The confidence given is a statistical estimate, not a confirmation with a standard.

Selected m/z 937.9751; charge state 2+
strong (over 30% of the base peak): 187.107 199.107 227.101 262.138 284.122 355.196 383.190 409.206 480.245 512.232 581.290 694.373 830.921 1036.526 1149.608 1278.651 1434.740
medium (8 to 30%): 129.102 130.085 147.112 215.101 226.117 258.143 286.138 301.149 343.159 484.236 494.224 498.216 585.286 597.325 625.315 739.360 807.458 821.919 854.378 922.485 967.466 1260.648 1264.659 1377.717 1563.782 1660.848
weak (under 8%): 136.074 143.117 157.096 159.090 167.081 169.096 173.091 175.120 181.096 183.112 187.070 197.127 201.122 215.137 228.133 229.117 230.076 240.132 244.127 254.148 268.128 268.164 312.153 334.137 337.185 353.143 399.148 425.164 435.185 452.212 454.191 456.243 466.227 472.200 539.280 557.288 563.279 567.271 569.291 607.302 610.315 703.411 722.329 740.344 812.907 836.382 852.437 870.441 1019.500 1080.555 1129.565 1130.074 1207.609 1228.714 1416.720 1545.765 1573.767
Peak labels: y1+ at 147.112 | y2+ at 262.138 | y3+ at 409.206 | y4+ at 480.245 | y5+ at 581.290 | y6+ at 694.373 | y7+ at 807.458 | y8+ at 922.485 | y9+ at 1036.526 | y10+ at 1149.608 | y11+ at 1278.651 | y12+ at 1377.717 | y13+ at 1434.740 | y14+ at 1563.782 | y15+ at 1660.848 | y15++ at 830.921 | b2+ at 215.101 | b3+ at 312.153 | b5+ at 498.216 | y1-H2O+ at 129.102 | y1-NH3+ at 130.085 | y2-H2O+ at 244.127 | y5-H2O+ at 563.279 | y9-NH3+ at 1019.500 | y11-H2O+ at 1260.648 | y13-H2O+ at 1416.720 | y14-H2O+ at 1545.765 | y15-H2O++ at 821.919 | a2+ at 187.107 | internal GV at 157.096 | internal TA at 173.091 | internal EG at 187.070 | internal VP at 197.127 | internal PE-CO at 199.107 | internal VE-CO at 201.122 | internal LT at 215.137 | internal PE at 227.101 | internal IN at 228.133 | internal VE at 229.117 | internal ND at 230.076 | internal EGV-H2O at 268.128 | internal PEG at 284.122 | internal EGV at 286.138 | internal AFD at 334.137 | internal IND at 343.159 | internal VPEG at 383.190 | internal TAFD at 435.185 | internal VEIN at 456.243 | internal EIND at 472.200 | internal PEGVE at 512.232 | internal PEGVEI at 625.315
Peptide: DVPEGVEINDILTAFDK
Probability: 99%
Modified residues: none; Chemical formula: C83H131N19O30; Precursor mass error: +2.5 ppm; Cleavages seen: 15 of 16; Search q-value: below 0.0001; Measured neutral mass: 1873.936 Da

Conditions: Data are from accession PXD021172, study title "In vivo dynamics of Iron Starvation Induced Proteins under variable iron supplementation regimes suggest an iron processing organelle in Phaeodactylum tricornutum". Sample from Phaeodactylum tricornutum. Experimental condition: material: cells. Protein cleavage by trypsin. Instrument | Q Exactive Plus.